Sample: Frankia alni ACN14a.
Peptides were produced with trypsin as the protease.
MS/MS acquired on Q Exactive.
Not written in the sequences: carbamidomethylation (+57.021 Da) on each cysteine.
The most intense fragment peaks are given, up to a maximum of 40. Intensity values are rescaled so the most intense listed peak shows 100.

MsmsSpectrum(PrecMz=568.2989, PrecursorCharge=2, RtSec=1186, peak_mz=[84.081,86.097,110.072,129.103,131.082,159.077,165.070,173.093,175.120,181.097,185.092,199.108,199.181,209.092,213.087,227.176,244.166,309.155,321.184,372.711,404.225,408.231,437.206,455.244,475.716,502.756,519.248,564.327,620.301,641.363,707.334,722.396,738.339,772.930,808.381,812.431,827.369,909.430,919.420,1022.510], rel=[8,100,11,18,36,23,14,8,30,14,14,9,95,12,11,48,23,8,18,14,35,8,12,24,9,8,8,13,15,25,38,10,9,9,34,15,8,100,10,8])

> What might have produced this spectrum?
ILTTSTDGTAR
Estimated confidence: very strong

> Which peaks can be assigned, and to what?
175.120 y_1; 404.225 y_4; 519.248 y_5; 620.301 y_6; 707.334 y_7; 808.381 y_8; 909.430 y_9; 1022.510 y_10; 227.176 b_2; 502.756 y_10-H2O++; 199.181 a_2; 131.082 GT-CO internal; 159.077 GT internal; 173.093 TA internal; 86.097 immonium L/I

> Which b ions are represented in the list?
b2.